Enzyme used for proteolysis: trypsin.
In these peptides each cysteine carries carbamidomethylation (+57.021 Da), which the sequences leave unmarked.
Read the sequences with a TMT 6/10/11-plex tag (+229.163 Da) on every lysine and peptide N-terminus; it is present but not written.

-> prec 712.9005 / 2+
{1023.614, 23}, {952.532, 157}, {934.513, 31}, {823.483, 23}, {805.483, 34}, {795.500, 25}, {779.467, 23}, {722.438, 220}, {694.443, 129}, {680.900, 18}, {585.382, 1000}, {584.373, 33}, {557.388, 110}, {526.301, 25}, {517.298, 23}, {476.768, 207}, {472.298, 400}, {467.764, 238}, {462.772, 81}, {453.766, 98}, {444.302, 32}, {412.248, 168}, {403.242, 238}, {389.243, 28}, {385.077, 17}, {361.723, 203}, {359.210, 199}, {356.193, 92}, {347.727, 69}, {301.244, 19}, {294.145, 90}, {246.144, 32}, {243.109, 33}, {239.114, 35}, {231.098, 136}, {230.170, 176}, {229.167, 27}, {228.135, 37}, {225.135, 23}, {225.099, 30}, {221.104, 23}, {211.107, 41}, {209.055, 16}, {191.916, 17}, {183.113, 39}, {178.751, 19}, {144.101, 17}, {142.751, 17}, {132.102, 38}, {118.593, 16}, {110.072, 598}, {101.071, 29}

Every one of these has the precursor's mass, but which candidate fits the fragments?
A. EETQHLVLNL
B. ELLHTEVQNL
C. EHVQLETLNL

Option B: ELLHTEVQNL.

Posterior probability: 0.99
Ions assigned: 585.382 b3+; 110.072 immonium H; 472.298 b2+; 467.764 b6-H2O++; 403.242 b5-H2O++; 722.438 b4+; 476.768 b6++; 359.210 b1+; 230.170 cleaved tag; 412.248 b5++; 952.532 b6+; 231.098 int TE; 694.443 a4+; 557.388 a3+; 356.193 y3-H2O+; 132.102 y1+; 228.135 y2-H2O+; 239.114 int HT; 805.483 b5-H2O+; 243.109 int QN; 246.144 y2+; 444.302 a2+; 934.513 b6-H2O+; 101.071 immonium Q; 526.301 b7++; 823.483 b5+; 517.298 b7-H2O++; 221.104 int HT-H2O